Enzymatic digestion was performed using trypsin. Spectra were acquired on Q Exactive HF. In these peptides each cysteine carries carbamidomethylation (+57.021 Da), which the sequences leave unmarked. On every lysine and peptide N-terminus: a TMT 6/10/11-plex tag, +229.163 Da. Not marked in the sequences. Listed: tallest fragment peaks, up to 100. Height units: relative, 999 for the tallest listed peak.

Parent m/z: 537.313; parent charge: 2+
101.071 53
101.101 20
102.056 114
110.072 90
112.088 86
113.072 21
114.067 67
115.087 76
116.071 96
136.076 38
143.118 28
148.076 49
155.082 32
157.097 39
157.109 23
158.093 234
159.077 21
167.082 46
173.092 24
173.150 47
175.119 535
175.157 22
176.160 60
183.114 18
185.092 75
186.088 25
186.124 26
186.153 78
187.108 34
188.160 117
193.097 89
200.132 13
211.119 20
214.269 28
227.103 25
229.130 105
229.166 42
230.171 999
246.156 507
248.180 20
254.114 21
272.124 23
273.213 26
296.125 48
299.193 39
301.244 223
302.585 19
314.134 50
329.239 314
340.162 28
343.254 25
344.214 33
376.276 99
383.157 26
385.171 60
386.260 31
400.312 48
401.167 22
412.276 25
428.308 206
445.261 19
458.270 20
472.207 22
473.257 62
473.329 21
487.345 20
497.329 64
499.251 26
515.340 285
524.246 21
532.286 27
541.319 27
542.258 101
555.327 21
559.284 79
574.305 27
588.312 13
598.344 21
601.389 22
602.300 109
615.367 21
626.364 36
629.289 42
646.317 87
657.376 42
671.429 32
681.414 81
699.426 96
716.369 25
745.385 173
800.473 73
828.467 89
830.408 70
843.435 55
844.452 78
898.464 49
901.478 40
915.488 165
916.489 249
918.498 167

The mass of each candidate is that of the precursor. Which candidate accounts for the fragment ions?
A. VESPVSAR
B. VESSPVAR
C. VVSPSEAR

The peptide is VVSPSEAR (C).

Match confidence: 99%
Ion assignments: 102.056 -> immonium E; 112.088 -> immonium R-NH3; 157.097 -> SP-CO internal; 157.109 -> y1-H2O+; 158.093 -> y1-NH3+; 167.082 -> SP-H2O internal; 175.119 -> y1+; 185.092 -> SP internal; 187.108 -> VS internal; 229.130 -> y2-NH3+; 230.171 -> tag ion; 246.156 -> y2+; 254.114 -> SPS-H2O internal; 272.124 -> SPS internal; 296.125 -> PSE-H2O internal; 301.244 -> a1+; 314.134 -> PSE internal; 329.239 -> b1+; 385.171 -> PSEA internal; 400.312 -> a2+; 401.167 -> SPSE internal; 428.308 -> b2+; 487.345 -> a3+; 497.329 -> b3-H2O+; 515.340 -> b3+; 542.258 -> y5-NH3+; 559.284 -> y5+; 629.289 -> y6-NH3+; 646.317 -> y6+; 671.429 -> a5+; 681.414 -> b5-H2O+; 699.426 -> b5+; 745.385 -> y7+; 800.473 -> a6+; 828.467 -> b6+